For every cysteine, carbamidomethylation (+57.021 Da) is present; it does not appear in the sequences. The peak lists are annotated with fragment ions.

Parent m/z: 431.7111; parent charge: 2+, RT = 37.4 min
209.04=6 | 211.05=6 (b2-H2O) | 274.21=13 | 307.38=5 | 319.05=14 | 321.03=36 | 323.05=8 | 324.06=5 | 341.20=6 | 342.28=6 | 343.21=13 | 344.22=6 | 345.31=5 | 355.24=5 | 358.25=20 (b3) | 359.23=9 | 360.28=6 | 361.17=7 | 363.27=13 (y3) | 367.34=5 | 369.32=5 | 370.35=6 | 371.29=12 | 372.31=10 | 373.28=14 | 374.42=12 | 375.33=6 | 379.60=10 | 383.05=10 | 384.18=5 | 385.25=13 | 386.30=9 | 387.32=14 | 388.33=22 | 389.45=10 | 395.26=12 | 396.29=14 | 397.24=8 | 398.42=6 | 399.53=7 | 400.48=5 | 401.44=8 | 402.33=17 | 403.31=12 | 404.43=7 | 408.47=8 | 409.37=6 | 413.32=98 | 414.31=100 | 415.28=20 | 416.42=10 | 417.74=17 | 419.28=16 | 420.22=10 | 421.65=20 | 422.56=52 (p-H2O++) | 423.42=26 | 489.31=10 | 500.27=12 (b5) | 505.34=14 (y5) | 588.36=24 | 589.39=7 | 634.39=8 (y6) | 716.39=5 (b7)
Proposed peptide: [Formyl]-SLEAASEK
Certainty: 60%
Close rivals: MPEMNIK (25%)
Different peptides fit this precursor.
Neutral mass: 861.408 Da

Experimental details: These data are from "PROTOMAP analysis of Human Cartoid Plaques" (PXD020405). Material from Homo sapiens was analysed. Conditions of this sample: material: carotid atherosclerotic plaque tissue; clinical group: carotid atherosclerosis; method: SDS-PAGE in-gel tryptic digest, label-free LC-MS/MS; fraction: gel band 14. For digestion, trypsin was used. Fragmentation mode: CID. Fragment m/z values are accurate only to about 0.5.